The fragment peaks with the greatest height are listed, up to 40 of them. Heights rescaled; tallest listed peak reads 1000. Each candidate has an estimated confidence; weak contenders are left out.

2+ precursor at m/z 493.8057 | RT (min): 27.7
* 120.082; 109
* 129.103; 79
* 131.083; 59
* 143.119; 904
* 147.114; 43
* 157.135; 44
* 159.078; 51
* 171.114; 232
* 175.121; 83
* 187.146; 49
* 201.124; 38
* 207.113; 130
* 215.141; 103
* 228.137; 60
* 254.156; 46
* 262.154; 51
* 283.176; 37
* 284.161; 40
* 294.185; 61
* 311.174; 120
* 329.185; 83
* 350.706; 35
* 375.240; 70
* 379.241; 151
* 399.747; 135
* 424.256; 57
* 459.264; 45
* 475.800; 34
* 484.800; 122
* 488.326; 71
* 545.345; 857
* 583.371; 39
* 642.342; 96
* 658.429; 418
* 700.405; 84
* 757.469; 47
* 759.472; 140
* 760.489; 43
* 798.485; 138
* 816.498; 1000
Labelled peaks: y1 +R 175.121, y2 +S 262.154, y3 +L 375.240, y4 +L 488.326, y5 +G 545.345, y6 +I 658.429, y7 +T 759.472, y8 +G 816.498, b2 +GI 171.114, b3 +G 228.137, b4 +T 329.185, y8-H2O 798.485, y8-H2O^2+ 399.747, b4-H2O 311.174, b5-H2O 424.256, a2 143.119, p-H2O^2+ 484.800, internal-GT-CO 131.083, internal-GT 159.078, internal-TI-CO 187.146, internal-LS 201.124, internal-TI 215.141
Ranking:
1. GIGTIGLLSR (confident)
Calculated mass: 985.5920 Da | Precursor error: +4.9 ppm | Protein: Glycosyl transferase (C3Y92_03585, A0A4V0YQI0) | Position in protein: 174-183 | Stretches of unproven order: G1-I2

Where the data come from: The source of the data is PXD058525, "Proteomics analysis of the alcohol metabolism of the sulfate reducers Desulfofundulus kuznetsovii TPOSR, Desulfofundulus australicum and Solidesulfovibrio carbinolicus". The sample: material: cells; genotype: wild type; treatment: electron donor: ethanol; dose: 20 mM; medium: sulfate basal medium with cobalt and vitamin B12; time: mid-exponential phase. The proteins had been digested by trypsin. The measurements used Orbitrap Exploris 480 as the mass spectrometer and HCD for fragmentation.